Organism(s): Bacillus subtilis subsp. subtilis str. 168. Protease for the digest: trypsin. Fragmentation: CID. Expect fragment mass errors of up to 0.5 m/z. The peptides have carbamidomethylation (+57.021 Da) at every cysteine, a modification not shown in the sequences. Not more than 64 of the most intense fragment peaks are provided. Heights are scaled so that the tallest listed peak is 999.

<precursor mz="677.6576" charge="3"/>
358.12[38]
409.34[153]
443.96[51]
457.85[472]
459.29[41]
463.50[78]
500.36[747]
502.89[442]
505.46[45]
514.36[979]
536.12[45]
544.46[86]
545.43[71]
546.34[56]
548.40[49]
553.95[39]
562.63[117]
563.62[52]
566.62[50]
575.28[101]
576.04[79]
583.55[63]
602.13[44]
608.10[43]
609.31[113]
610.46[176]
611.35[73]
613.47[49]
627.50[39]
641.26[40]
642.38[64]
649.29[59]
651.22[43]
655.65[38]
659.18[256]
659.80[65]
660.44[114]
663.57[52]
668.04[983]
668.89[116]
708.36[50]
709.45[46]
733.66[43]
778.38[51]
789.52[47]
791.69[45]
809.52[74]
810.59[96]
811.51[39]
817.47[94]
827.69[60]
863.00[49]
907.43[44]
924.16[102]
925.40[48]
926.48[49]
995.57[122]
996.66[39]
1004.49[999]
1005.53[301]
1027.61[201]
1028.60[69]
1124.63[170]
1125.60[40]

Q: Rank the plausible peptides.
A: AIDEHHNPLPEETVAACK
Estimated probability: 99%

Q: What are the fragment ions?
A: 409.34 b7++; 457.85 b8++; 502.89 y9++; 514.36 b9++; 562.63 b10++; 608.10 y11++; 627.50 b11++; 649.29 y6; 778.38 y7; 817.47 b7; 827.69 b15++; 863.00 b16++; 907.43 y8; 924.16 y16++; 1004.49 y9; 1005.53 y9 isotope; 1027.61 b9; 1028.60 b9 isotope; 1124.63 b10; 1125.60 b10 isotope

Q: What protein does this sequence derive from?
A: 3-isopropylmalate dehydrogenase (leuB, P05645), residues 47 to 64.

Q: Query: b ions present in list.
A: b7, b8, b9, b10, b11, b15 and b16.

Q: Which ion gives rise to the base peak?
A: Ion: y9. m/z: 1004.49. Corresponds to the last 9 residues (PEETVAACK), charge 1+.